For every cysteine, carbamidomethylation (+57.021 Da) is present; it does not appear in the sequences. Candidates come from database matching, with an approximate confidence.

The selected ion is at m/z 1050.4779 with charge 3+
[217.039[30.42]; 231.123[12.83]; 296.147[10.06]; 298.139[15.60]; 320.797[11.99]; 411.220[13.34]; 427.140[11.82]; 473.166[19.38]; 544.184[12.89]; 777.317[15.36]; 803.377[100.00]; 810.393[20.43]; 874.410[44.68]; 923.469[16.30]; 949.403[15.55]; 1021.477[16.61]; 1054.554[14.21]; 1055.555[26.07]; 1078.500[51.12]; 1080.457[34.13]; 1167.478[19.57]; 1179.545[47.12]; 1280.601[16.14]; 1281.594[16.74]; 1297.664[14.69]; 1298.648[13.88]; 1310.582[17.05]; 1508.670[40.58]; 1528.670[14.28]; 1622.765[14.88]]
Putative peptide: (+42.01)-YRGDQDATMSILDISMMTGFAPDTDDLK
Confidence: 0.35
Neutral mass: 3148.412 Da
Annotated peaks:
296.147: y5 2+
803.377: y7
874.410: y8
1021.477: y9
1078.500: y10
1179.545: y11
1310.582: y12
1528.670: y14
777.317: b6
949.403: b8
1080.457: b9
1167.478: b10
1508.670: b13

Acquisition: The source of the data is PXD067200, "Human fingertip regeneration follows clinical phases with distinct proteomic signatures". Organism(s): Homo sapiens. Recorded for this sample: material: wound fluid; clinical group: fingertip amputation wound; treatment: silicone finger cap. Digestion was done with trypsin. Source instrument: Q Exactive HF.